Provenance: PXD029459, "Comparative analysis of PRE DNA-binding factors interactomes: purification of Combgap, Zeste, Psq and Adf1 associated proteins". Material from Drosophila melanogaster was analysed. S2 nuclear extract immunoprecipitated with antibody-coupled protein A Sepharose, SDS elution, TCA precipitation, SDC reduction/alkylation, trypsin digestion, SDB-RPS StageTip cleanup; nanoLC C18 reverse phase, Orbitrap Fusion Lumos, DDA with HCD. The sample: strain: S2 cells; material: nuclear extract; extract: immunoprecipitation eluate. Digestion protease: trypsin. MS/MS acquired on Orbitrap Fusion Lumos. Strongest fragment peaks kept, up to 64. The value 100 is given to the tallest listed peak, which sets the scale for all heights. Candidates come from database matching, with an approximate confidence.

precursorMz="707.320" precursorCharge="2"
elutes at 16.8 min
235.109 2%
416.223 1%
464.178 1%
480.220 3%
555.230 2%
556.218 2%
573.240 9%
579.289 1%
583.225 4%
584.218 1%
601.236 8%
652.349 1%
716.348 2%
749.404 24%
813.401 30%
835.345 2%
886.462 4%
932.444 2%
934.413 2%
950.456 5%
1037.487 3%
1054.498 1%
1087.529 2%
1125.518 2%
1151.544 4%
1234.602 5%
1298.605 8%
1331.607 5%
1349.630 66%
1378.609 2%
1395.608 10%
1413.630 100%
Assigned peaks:
prec 1413.63
y7 813.40
y7-CH4SO 749.40
a5 573.24
b5 601.24
y11 1298.61
y8 950.46
y11-CH4SO 1234.60
b5-H2O 583.23
y10 1151.54
y8-CH4SO 886.46
y9 1037.49
y4 480.22
y10-CH4SO 1087.53
b8 934.41
y8-H2O 932.44
b7 835.35
y6 716.35
a2 235.11
y4-CH4SO 416.22
y5 579.29
b4 464.18
y6-CH4SO 652.35
b5-NH3 584.22
Top candidate: DFNSHPHVSAM[Oxidation]R
Posterior probability: 0.99
Chemical formula: C59H88N20O19S
Monoisotopic mass: 1412.6255 Da
Bonds covered: 8 of 11
Taxon: Drosophila melanogaster
Order not fixed by the main ion series: S9-R12